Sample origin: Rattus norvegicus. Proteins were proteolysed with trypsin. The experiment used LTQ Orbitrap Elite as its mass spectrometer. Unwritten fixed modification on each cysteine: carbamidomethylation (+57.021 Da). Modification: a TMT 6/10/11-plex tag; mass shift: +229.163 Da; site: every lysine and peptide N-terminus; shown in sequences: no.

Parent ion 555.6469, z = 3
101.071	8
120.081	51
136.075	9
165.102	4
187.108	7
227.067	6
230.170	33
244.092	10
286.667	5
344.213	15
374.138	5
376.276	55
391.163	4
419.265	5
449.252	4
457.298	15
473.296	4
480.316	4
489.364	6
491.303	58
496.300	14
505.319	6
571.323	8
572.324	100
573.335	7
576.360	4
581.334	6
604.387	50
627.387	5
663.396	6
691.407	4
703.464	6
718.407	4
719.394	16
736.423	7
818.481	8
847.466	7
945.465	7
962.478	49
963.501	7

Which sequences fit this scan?
NLDFQDVLDK
Reliability: firm
Other candidates: none

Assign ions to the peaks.
376.28 = y1; 491.30 = y2; 604.39 = y3; 818.48 = y5; 344.21 = b1; 457.30 = b2; 572.32 = b3; 719.39 = b4; 962.48 = b6; 473.30 = y2-H2O; 244.09 = int. QD; 391.16 = int. DFQ; 101.07 = imm Q; 120.08 = imm F; 230.17 = cleaved tag

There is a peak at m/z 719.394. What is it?
m/z 719.394 is assigned as b4, that is, the first 4 residues (NLDF), charge 1+.

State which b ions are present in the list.
b1, b2, b3, b4 and b6.

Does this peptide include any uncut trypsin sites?
There are none.